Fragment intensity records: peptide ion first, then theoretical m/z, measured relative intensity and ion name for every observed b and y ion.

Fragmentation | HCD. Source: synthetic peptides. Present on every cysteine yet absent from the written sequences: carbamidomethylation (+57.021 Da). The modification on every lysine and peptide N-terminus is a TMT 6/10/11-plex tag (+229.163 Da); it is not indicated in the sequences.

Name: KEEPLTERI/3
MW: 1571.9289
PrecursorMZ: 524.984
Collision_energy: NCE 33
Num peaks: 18
132.1019 6 y1
288.2030 25 y2
294.2177 15 b1++
358.7390 36 b2++
364.7187 3 y6++
417.2456 2 y3
423.2603 100 b3++
471.7867 12 b4++
518.2933 6 y4
528.3287 38 b5++
578.8525 20 b6++
587.4281 1 b1
631.3774 2 y5
643.3738 35 b7++
728.4301 31 y6
845.5133 2 b3
857.4727 6 y7
986.5153 4 y8

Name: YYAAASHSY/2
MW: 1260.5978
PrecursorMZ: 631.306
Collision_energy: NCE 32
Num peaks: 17
182.0812 4 y1
269.1132 7 y2
393.2336 7 b1
406.1721 11 y3
493.2041 4 y4
497.2532 19 b7++
540.7692 39 b8++
556.2969 7 b2
564.2413 1 y5
627.3340 19 b3
635.2784 1 y6
698.3711 31 b4
706.3155 1 y7
769.4082 54 b5
856.4402 100 b6
869.3788 1 y8
993.4991 2 b7

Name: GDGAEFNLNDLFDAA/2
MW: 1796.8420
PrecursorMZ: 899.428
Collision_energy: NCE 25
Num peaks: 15
161.0921 14 y2
276.1190 8 y3
402.2186 24 b2
423.1874 18 y4
459.2401 6 b3
530.2772 24 b4
536.2715 8 y5
659.3198 96 b5
806.3882 80 b6
920.4312 100 b7
1033.5151 78 b8
1147.5581 44 b9
1262.5851 68 b10
1375.6691 52 b11
1522.7375 8 b12

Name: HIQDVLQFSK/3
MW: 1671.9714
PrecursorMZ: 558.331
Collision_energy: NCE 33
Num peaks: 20
232.1575 2 y2++
304.6895 8 b3++
305.6917 1 y3++
362.2030 100 b4++
367.2291 9 b1
376.2757 16 y1
411.7372 33 b5++
463.3078 41 y2
468.2792 6 b6++
480.3132 10 b2
532.3085 3 b7++
605.8427 1 b8++
608.3718 5 b3
610.3762 47 y3
723.3987 28 b4
738.4348 21 y4
822.4671 21 b5
851.5188 6 y5
935.5512 11 b6
1063.6097 2 b7

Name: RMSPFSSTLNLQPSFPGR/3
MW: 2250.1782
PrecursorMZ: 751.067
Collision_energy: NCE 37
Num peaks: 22
175.1190 22 y1
329.1932 19 y3
330.6768 8 y6++
386.2713 2 b1
424.7361 6 b5++
468.2522 4 b6++
476.2616 6 y4
511.7682 13 b7++
562.2920 38 b8++
563.2936 13 y5
604.3438 4 b3
618.8340 22 b9++
660.3464 100 y6
675.8555 66 b10++
732.3975 22 b11++
788.4050 24 y7
796.4268 12 b12++
901.4890 12 y8
1015.5320 23 y9
1123.5768 3 b8
1128.6160 6 y10
1350.7037 7 b10

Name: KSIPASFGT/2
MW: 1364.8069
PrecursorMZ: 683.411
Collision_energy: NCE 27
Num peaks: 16
120.0655 2 y1
177.0870 4 y2
324.1554 4 y3
411.1874 3 y4
442.8021 4 b4++
478.3207 40 b5++
521.8367 83 b6++
579.2773 41 y6
587.4281 7 b1
595.3709 97 b7++
623.8817 100 b8++
692.3614 2 y7
787.5442 42 b3
955.6341 9 b5
1042.6661 12 b6
1189.7345 2 b7

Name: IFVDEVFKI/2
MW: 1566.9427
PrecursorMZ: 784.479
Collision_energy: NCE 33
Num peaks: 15
343.2543 100 b1
489.3598 31 y2
490.3227 45 b2
589.3911 33 b3
636.4282 37 y3
704.4180 72 b4
718.9313 84 b8++
735.4966 21 y4
833.4606 32 b5
864.5392 51 y5
932.5291 30 b6
979.5662 36 y6
1078.6345 24 y7
1079.5974 29 b7
1225.7030 62 y8

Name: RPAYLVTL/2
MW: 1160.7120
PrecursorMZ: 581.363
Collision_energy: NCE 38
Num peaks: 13
132.1019 13 y1
233.1496 51 y2
332.2180 1 y3
359.2159 33 b4++
386.2713 12 b1
415.7579 100 b5++
465.2921 67 b6++
515.8160 26 b7++
554.3612 2 b3
717.4245 16 b4
830.5086 36 b5
929.5770 15 b6
1030.6246 2 b7

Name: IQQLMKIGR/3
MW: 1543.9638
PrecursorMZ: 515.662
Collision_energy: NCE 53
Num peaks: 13
175.1190 80 y1
232.1404 30 y2
343.2543 100 b1
345.2245 21 y3
351.7448 4 y4++
417.2651 4 y5++
471.3128 89 b2
599.3714 54 b3
702.4824 5 y4
712.4555 25 b4
833.5229 4 y5
843.4960 9 b5
946.6069 4 y6

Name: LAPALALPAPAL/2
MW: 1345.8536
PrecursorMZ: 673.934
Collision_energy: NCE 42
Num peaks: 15
132.1019 3 y1
203.1390 14 y2
300.1918 100 y3
343.2543 41 b1
371.2289 6 y4
414.2914 79 b2
468.2816 5 y5
511.3441 5 b3
581.3657 3 y6
582.3813 62 b4
695.4653 85 b5
766.5024 96 b6
879.5865 30 b7
976.6393 1 b8
1047.6764 2 b9

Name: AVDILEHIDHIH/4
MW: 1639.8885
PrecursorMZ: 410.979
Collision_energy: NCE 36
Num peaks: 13
156.0768 70 y1
269.1608 10 y2
301.2073 54 b1
386.1985 18 y6++
400.2757 37 b2
406.2197 5 y3
450.7198 5 y7++
507.2618 7 y8++
515.3027 100 b3
521.2466 9 y4
628.3867 8 b4
634.3307 8 y5
771.3896 4 y6

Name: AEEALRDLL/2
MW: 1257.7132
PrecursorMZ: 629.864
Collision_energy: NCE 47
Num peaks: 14
132.1019 5 y1
245.1860 2 y2
301.2073 20 b1
430.2499 34 b2
450.2610 5 b6++
507.7745 9 b7++
516.3140 8 y4
559.2925 93 b3
564.3165 3 b8++
630.3297 100 b4
700.4352 11 y6
743.4137 23 b5
829.4778 9 y7
958.5204 5 y8

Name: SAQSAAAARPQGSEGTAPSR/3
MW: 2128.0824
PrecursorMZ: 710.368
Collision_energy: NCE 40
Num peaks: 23
175.1190 66 y1
317.2022 15 b1
359.2037 25 y3
388.2393 14 b2
516.2979 15 b3
522.2934 14 b9++
543.7623 13 y11++
588.3100 49 y6
603.3300 32 b4
674.3671 34 b5
745.4042 38 b6
763.8871 15 y16++
771.3971 28 b14++
799.9078 18 b15++
807.4031 21 y17++
816.4413 32 b7
850.4317 40 b16++
861.4061 25 y9
871.4324 23 y18++
885.9503 31 b17++
887.4784 24 b8
906.9510 18 y19++
1086.5175 100 y11

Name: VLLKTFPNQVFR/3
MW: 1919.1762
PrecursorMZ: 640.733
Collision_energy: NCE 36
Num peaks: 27
175.1190 55 y1
322.1874 9 y2
329.2386 47 b1
380.7086 2 y6++
421.2558 3 y3
442.3227 28 b2
456.8360 33 b4++
507.3598 47 b5++
549.3143 5 y4
555.4067 17 b3
580.8940 100 b6++
663.3573 4 y5
683.3956 20 y9++
686.4418 45 b8++
739.9377 31 y10++
750.4711 73 b9++
760.4100 68 y6
796.4797 72 y11++
800.0054 26 b10++
873.5396 25 b11++
907.4785 22 y7
912.6647 3 b4
1008.5261 34 y8
1013.7123 2 b5
1160.7808 4 b6
1365.7841 4 y9
1591.9521 3 y11